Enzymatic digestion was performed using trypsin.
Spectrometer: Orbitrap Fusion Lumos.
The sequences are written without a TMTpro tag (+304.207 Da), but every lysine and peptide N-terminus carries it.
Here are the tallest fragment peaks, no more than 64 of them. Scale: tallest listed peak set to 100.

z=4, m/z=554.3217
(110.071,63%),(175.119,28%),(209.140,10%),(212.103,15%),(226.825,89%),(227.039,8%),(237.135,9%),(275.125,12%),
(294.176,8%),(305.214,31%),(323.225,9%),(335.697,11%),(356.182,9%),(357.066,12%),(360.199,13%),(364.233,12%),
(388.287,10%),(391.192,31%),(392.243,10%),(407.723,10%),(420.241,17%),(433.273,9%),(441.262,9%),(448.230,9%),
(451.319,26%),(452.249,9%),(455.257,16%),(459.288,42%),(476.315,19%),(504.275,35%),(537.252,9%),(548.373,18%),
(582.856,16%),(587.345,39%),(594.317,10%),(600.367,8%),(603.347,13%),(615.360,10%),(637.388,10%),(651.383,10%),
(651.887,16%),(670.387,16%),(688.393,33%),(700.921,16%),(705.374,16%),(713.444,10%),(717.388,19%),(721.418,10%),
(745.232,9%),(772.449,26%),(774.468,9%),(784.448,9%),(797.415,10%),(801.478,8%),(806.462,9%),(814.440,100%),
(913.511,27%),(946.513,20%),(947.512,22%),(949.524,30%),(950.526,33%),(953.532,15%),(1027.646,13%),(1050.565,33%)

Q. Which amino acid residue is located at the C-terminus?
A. Arginine (R).

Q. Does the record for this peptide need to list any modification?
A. No reportable modification.

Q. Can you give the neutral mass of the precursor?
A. 2213.258 Da [(m/z − 1.00728) × 4].

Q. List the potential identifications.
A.
1) PGQTLLLHHVPNVLSER 0.99

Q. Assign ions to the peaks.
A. {"175.119": "y1", "391.192": "y3", "504.275": "y4", "603.347": "y5", "717.388": "y6", "814.440": "y7", "407.723": "y7^2", "913.511": "y8", "1050.565": "y9", "594.317": "y10^2", "459.288": "b2", "587.345": "b3", "688.393": "b4", "801.478": "b5", "1027.646": "b7", "582.856": "b8^2", "651.383": "b9^2", "700.921": "b10^2", "806.462": "b12^2", "797.415": "y7-NH3", "670.387": "b4-H2O", "784.448": "b5-NH3", "209.140": "internal HV-CO", "212.103": "internal PN", "237.135": "internal HV", "275.125": "internal HH", "364.233": "internal LLH", "448.230": "internal HVPN", "110.071": "immonium H", "305.214": "cleaved tag", "651.887": "b9^2+i"}

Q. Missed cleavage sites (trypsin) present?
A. It has none.

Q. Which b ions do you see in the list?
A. b2, b3, b4, b5, b7, b8, b9, b10 and b12.

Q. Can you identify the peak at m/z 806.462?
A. The ion at m/z 806.462 is b12^2, corresponding to the first 12 residues (PGQTLLLHHVPN), charge 2+.

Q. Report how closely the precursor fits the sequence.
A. Error -1.3 ppm vs. calculated m/z 554.3224.